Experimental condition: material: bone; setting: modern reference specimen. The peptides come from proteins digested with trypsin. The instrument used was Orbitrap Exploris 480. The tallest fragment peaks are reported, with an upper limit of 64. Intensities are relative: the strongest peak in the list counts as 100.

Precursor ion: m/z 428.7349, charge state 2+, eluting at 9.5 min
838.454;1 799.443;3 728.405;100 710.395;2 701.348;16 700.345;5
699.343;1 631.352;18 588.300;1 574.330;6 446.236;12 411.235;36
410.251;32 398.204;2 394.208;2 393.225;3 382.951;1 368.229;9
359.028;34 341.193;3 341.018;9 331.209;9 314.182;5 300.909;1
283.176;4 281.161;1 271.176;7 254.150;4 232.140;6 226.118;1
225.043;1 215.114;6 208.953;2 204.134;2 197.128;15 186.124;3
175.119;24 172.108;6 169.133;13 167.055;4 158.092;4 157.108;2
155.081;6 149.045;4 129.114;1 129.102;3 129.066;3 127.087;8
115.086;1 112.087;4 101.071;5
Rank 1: GAPGKDGVR
Reliability: very strong
Runners-up: n/a
Modifications: none | Molecular formula: C35H61N13O12 | Explained intensity: 58% | Backbone bonds with an ion: 7 of 8 | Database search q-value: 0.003 | Observed mass: 855.455 Da | Order not fixed by the main ion series: G7-V8
Labelled peaks: y1 175.119, y3 331.209, y4 446.236, y5 574.330, y6 631.352, y7 728.405, y8 799.443, b2 129.066, b3 226.118, b5 411.235, y1-H2O 157.108, y1-NH3 158.092, y3-NH3 314.182, y7-H2O 710.395, b5-H2O 393.225, b5-NH3 394.208, a2 101.071, PG-CO internal 127.087, PG internal 155.081, GK internal 186.124, PGK internal 283.176, PGKD internal 398.204, imm(R-NH3) 112.087, imm(R) 129.114